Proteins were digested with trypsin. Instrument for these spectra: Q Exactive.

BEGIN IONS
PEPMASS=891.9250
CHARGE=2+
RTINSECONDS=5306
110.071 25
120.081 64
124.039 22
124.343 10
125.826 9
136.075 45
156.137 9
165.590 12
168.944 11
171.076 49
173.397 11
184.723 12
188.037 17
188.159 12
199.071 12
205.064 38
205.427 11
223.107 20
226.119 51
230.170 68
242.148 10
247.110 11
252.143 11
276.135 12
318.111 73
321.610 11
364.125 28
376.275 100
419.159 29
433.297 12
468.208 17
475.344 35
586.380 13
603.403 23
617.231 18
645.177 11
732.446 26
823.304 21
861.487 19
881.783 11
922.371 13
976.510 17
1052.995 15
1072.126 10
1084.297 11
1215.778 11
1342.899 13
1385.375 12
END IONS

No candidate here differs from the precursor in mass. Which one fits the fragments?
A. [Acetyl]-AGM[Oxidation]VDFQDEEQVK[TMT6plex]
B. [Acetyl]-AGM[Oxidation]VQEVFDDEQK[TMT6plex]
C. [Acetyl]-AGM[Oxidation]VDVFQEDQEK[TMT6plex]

A ([Acetyl]-AGM[Oxidation]VDFQDEEQVK[TMT6plex]). Matching b and y ions: 8 for A, 3 for B and 3 for C.

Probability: 0.99
Fragment matches:
mz,ion
376.275,y1
318.111,b3
230.170,cleaved tag
120.081,F immonium
171.076,b2
475.344,y2
419.159,int(GM[Oxidation]VD)
732.446,y4
603.403,y3
861.487,y5
976.510,y6
468.208,b5-CH4SO
586.380,y3-NH3